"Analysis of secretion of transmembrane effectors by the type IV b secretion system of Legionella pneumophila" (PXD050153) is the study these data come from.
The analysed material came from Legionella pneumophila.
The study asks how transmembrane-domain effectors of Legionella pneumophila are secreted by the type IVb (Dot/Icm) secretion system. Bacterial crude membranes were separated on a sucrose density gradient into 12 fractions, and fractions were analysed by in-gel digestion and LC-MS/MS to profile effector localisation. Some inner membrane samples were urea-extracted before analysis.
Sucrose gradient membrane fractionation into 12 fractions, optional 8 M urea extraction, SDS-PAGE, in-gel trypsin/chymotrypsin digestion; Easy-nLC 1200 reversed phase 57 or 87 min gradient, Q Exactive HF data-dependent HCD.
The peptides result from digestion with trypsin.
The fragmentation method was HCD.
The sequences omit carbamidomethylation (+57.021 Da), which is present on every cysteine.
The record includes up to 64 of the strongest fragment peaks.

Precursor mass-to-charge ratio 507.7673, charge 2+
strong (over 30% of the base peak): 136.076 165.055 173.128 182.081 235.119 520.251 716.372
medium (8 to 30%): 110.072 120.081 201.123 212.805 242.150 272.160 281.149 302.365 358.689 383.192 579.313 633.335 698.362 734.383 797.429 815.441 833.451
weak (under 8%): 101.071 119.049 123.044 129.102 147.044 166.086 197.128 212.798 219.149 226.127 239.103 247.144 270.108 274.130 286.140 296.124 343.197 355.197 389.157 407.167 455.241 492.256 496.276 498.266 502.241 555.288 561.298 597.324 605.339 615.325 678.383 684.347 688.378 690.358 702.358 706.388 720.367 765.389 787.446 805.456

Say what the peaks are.
182.08 is y1, 281.15 is y2, 235.12 is b2, 407.17 is b4, 520.25 is b5, 633.34 is b6, 734.38 is b7, 833.45 is b8, 274.13 is b3-H2O, 389.16 is b4-H2O, 502.24 is b5-H2O, 615.33 is b6-H2O, 716.37 is b7-H2O, 358.69 is b7-H2O++, 815.44 is b8-H2O, 492.26 is a5, 605.34 is a6, 706.39 is a7, 805.46 is a8, 173.13 is int TV-CO, 201.12 is int TV, 270.11 is int PGD, 286.14 is int GDI, 383.19 is int PGDI, 496.28 is int PGDIL, 597.32 is int PGDILT, 110.07 is H immonium, 136.08 is Y immonium

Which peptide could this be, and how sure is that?
1. HPGDILTVY: 99%